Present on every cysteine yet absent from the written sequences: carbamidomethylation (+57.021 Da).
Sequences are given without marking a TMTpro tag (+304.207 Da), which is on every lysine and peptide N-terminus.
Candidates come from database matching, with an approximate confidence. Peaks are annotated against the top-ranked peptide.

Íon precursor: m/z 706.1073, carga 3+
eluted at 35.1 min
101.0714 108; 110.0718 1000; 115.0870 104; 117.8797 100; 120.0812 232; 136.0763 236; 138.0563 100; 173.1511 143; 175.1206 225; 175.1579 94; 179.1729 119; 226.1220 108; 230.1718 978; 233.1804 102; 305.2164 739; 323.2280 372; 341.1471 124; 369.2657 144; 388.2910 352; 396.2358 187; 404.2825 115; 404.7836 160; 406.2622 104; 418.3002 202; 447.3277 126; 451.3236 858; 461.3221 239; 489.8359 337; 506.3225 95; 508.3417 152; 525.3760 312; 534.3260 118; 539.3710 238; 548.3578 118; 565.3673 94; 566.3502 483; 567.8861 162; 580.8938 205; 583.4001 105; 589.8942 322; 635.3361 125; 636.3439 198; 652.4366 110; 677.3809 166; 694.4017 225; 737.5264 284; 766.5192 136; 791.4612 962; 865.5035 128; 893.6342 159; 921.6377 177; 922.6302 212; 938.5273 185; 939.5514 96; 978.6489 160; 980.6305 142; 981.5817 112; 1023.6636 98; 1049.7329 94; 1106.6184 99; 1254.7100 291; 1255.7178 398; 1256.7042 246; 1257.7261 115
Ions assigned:
y1 451.3236
y2 566.3502
y3 694.4017
y4 791.4612
y4++ 396.2358
y5 938.5273
b1 737.5264
b1++ 369.2657
b2++ 404.7836
b3 921.6377
b3++ 461.3221
b4 978.6489
b4++ 489.8359
b5++ 539.3710
b6++ 589.8942
y3-NH3 677.3809
b6-H2O++ 580.8938
a3 893.6342
int PQD 341.1471
Imm-Q 101.0714
Imm-F 120.0812
whole tag 305.2164
Sequence: KAIGVTFPQDK
Probability: 99%
Not ruled out: none in contention
Modified residues: only the fixed ones | Theoretical neutral mass: 2115.2874 Da | Precursor error: +6.0 ppm | Bonds covered: 10 of 10 | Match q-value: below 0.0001 | Protein: Trans-1,2-dihydrobenzene-1,2-diol dehydrogenase (Dhdh, Q9DBB8) | Measured neutral mass: 2115.300 Da

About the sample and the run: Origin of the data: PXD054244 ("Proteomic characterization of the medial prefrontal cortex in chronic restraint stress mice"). Species: Mus musculus. Protein cleavage by trypsin. Acquired on Orbitrap Fusion Lumos.